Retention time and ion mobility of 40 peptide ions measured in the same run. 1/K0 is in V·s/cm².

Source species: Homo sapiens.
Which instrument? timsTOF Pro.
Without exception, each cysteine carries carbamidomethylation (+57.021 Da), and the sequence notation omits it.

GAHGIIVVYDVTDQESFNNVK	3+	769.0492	65.7	0.918
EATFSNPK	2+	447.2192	18.5	0.805
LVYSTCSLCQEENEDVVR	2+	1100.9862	54.3	1.187
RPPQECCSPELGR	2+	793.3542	23.8	1.021
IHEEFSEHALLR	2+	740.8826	39.5	1.027
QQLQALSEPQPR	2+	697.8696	37.7	0.976
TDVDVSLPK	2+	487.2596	43.2	0.826
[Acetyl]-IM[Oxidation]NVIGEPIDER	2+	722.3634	45.5	0.990
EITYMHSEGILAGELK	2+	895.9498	61.1	1.138
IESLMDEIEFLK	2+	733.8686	92.2	1.019
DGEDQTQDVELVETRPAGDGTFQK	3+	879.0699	51.9	1.072
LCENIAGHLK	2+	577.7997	31.3	0.939
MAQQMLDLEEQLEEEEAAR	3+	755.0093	78.5	0.972
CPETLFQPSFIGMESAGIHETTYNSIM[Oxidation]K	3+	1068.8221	80.8	1.111
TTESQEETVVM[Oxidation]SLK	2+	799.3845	45.8	1.092
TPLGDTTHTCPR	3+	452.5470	22.4	0.807
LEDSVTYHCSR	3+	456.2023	23.8	0.782
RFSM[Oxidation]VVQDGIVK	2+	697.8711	38.4	0.990
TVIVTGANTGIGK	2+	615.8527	39.3	0.917
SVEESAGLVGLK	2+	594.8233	47.6	0.918
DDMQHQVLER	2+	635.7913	29.3	0.945
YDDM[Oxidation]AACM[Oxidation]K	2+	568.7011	14.2	0.857
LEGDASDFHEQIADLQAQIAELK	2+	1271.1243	88.7	1.287
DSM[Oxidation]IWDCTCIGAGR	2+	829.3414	57.0	1.057
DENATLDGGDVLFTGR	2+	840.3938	66.6	1.069
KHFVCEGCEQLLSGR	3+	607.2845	35.4	0.850
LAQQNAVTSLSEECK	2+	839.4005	39.5	1.064
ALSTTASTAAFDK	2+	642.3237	38.1	0.960
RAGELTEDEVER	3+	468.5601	25.2	0.759
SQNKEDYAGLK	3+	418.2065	18.0	0.758
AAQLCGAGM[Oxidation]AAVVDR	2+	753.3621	37.1	1.045
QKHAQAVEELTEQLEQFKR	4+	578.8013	56.5	0.894
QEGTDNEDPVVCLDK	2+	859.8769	45.3	1.066
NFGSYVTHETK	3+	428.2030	28.3	0.770
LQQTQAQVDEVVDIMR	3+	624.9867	69.2	0.913
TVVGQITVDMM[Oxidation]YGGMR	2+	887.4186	69.1	1.099
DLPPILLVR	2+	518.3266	81.3	0.870
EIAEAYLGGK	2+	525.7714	41.0	0.855
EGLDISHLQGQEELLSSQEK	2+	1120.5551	63.6	1.234
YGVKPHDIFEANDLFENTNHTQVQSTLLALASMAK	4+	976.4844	95.0	0.935